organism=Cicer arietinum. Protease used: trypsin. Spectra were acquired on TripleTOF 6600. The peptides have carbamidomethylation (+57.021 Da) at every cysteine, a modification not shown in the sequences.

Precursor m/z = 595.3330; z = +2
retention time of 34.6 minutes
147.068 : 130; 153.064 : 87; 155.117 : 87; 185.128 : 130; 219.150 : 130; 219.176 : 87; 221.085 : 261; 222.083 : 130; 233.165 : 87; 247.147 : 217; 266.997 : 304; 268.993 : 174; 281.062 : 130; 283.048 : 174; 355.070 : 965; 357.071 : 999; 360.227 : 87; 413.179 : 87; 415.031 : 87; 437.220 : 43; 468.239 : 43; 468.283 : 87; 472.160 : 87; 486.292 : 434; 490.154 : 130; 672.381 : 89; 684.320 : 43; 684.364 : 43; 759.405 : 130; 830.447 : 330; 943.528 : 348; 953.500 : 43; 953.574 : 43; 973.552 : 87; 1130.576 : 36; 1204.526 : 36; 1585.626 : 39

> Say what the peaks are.
219.150: a2 | 247.147: b2 | 360.227: b3 | 468.283: y4-H2O | 486.292: y4 | 672.381: y5 | 759.405: y6 | 830.447: y7 | 943.528: y8

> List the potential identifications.
VFLASWPELK
Reliability: 0.99